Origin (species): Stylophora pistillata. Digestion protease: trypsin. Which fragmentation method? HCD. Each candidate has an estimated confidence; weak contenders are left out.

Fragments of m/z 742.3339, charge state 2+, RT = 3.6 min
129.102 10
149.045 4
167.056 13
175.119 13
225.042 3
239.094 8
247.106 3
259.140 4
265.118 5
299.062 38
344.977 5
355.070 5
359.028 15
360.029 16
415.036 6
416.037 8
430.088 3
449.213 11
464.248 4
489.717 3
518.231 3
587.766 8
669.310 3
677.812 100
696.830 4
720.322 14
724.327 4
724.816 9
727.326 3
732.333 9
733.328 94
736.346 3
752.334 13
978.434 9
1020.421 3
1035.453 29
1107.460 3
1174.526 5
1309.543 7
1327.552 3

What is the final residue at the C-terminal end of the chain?
The residue is arginine (R).

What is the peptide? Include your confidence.
EYRGPEC[Carbamidomethyl]QSTTR
Match probability: 99%

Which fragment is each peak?
  175.119 y1
  259.140 y2-NH3
  265.118 a2
  449.213 b3
  464.248 y4
  489.717 y8²⁺
  518.231 y9²⁺
  587.766 y10-NH3²⁺
  677.812 y11²⁺
  732.333 b6
  733.328 prec-H2O²⁺
  752.334 y6
  978.434 y8
  1020.421 b8
  1035.453 y9
  1107.460 b9
  1174.526 y10-NH3
  1309.543 b11